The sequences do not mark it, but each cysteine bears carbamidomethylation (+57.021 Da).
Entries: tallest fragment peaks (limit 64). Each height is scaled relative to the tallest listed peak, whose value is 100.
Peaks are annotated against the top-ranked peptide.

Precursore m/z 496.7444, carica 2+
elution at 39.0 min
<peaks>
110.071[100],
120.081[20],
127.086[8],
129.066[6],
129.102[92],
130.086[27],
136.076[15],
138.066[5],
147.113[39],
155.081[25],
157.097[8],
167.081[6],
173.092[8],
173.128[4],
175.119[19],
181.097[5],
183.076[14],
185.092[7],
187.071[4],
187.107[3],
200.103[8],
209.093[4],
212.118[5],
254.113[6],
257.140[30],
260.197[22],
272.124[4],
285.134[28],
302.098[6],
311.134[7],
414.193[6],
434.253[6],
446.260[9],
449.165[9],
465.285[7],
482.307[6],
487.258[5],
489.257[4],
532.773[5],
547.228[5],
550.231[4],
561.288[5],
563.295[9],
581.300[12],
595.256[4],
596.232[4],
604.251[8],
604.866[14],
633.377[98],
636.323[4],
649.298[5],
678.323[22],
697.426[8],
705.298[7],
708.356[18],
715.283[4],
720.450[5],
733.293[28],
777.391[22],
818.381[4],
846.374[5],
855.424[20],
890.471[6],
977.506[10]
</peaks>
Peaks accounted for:
  147.113 y1 +K
  260.197 y2 +I
  446.260 y4 +GE
  561.288 y5 +D
  708.356 y6 +F
  855.424 y7 +F
  285.134 b2 +HF
  547.228 b4 +FD
  604.251 b5 +G
  733.293 b6 +E
  846.374 b7 +I
  129.102 y1-H2O
  130.086 y1-NH3
  414.193 b3-H2O
  715.283 b6-H2O
  257.140 a2
  705.298 a6
  818.381 a7
  187.071 internal GE
  302.098 internal DGE
  449.165 internal FDGE
  110.071 immonium H
  120.081 immonium F
Candidates, best first: {"HFFDGEIK": 0.99}
Molecular formula: C47H65N11O13 | Explained intensity: 54% | Backbone bonds with an ion: 7 of 7 | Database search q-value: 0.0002 | Precursor neutral mass: 991.474 Da | Order not fixed by the main ion series: none

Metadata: Experimental condition: organism: Brassica napus; material: rapeseed protein isolate; extract: alkaline extraction, acid precipitation, soluble at pH 7.2, ultrafiltration 3 kDa. The proteins underwent trypsin digestion. MS/MS on Orbitrap Exploris 480, fragmentation by HCD.